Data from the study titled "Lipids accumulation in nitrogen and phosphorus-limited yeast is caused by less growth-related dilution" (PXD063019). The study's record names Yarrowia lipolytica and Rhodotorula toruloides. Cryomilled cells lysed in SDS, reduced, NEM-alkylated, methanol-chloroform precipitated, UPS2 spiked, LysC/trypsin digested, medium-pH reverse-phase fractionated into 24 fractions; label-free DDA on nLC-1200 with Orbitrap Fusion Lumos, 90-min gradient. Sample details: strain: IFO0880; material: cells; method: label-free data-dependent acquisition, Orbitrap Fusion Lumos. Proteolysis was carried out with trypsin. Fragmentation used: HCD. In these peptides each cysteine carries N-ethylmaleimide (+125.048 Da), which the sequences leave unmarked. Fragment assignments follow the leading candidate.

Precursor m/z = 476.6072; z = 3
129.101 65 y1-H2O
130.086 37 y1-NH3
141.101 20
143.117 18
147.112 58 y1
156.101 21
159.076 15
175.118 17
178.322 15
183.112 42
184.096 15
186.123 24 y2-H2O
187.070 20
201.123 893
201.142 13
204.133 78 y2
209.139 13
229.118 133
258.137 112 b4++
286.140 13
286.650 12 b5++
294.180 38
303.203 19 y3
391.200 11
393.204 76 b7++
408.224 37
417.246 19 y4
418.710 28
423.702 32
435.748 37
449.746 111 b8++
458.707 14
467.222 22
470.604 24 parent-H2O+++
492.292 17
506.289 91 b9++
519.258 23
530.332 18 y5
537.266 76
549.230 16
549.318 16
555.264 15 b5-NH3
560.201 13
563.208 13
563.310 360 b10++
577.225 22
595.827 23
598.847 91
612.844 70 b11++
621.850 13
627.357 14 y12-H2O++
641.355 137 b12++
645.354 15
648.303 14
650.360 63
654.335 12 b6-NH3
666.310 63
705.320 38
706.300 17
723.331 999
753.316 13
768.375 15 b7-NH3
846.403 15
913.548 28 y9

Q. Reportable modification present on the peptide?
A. No modifications to list.

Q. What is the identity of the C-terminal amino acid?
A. K, that is, lysine.

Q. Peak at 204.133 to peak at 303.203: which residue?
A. Here the gap is 99.070, a match for valine (V) with its residue mass of 99.068.

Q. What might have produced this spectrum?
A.
  RRSDGVNIINVGK | 0.99
Probably mixed in: DLGEENFK (2+, m/z 476.22): 229.118 b2; 286.140 b3; 294.180 y2; 408.224 y3; 537.266 y4; 666.310 y5; 723.331 y6